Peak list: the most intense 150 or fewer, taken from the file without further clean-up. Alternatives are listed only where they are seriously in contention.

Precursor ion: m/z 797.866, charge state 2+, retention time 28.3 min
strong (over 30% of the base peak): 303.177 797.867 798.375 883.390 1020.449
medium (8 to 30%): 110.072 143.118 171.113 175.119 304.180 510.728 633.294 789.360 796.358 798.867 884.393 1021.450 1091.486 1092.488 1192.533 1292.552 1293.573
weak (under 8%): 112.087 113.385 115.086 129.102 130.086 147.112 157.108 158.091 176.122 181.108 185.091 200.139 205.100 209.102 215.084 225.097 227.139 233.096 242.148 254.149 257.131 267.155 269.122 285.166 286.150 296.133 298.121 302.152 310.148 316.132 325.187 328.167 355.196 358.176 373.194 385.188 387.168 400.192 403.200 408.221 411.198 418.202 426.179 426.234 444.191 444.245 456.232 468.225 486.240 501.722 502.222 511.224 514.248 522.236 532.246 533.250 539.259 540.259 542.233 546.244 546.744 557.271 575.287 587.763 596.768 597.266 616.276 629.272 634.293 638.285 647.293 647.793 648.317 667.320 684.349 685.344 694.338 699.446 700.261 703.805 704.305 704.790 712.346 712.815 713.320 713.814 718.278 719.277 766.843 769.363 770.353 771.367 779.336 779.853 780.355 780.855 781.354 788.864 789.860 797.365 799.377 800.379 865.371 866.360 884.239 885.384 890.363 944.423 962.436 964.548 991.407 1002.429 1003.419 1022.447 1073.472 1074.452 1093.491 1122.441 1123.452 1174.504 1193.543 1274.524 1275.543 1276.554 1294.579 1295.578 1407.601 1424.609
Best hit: GLMTTAHSYTNDQR
Posterior probability: 99%
Molecular formula: C65H103N21O24S | Theoretical neutral mass: 1593.7206 Da | Bond coverage: 13 of 13 | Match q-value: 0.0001
Ion assignments: H immonium = 110.072; R-NH3 immonium = 112.087; a2 = 143.118; y1-H2O = 157.108; y1-NH3 = 158.091; b2 = 171.113; y1 = 175.119; y1 M+1 = 176.122; internal AH-CO = 181.108; internal MT-CO = 205.100; internal AH = 209.102; internal MT-H2O = 215.084; internal HS = 225.097; internal MT = 233.096; y2-H2O = 285.166; y2-NH3 = 286.150; internal AHS = 296.133; b3 = 302.152; y2 = 303.177; y2 M+1 = 304.180; internal TAH = 310.148; b4-H2O = 385.188; b8^2+ = 400.192; b4 = 403.200; internal TTAH = 411.198; y3 = 418.202; b5-H2O = 486.240; y8-H2O^2+ = 501.722; y8-H2O^2+ M+1 = 502.222; y8^2+ = 510.728; y4 = 532.246; y4 M+1 = 533.250; y9^2+ = 546.244; y9^2+ M+1 = 546.744; b6-H2O = 557.271; b6 = 575.287; y10-H2O^2+ = 587.763; y10^2+ = 596.768; y10^2+ M+1 = 597.266; y5 = 633.294; y5 M+1 = 634.293; y11-H2O^2+ = 638.285; y11^2+ = 647.293; y11^2+ M+1 = 647.793; a7 = 684.349; b7-H2O = 694.338; y12-H2O^2+ = 703.805; y12-NH3^2+ = 704.305; b7 = 712.346; y12^2+ = 712.815; y12^2+ M+1 = 713.320; y13^2+ = 769.363; y6-NH3 = 779.336; precursor-H2O^2+ = 788.864; precursor-NH3^2+ = 789.360; precursor-NH3^2+ M+1 = 789.860; precursor^2+ = 797.867; precursor^2+ M+1 = 798.375; y7-H2O = 865.371; y7-NH3 = 866.360; y7 = 883.390; y7 M+1 = 884.393; b9-H2O = 944.423; b9 = 962.436; y8-H2O = 1002.429; y8-NH3 = 1003.419; y8 = 1020.449; y8 M+1 = 1021.450; y8 M+2 = 1022.447; y9-H2O = 1073.472; y9-NH3 = 1074.452; y9 = 1091.486; y9 M+1 = 1092.488; y9 M+2 = 1093.491; y10 = 1192.533; y10 M+1 = 1193.543; b12-NH3 = 1275.543; b12-NH3 M+1 = 1276.554; b12 = 1292.552; y11 = 1293.573; y11 M+1 = 1294.579; y11 M+2 = 1295.578; y12-NH3 = 1407.601; y12 = 1424.609

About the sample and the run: Source organism: Moorella thermoacetica ATCC 39073. The study asks how sporulation temperature affects the structure and protein composition of Moorella thermoacetica spores. Spores were produced at the optimal (55 °C) or low-limit (45 °C) temperature, and total spore protein extracts were compared by label-free shotgun proteomics on three biological replicates per temperature. Sample conditions: strain: ATCC 39073; material: spores; treatment: sporulation at 55 °C; medium: meat liver agar; extract: total spore protein extract. Proteins were subjected to digestion with trypsin. The fragmentation method was HCD, and the measurements were made on Exactive Plus.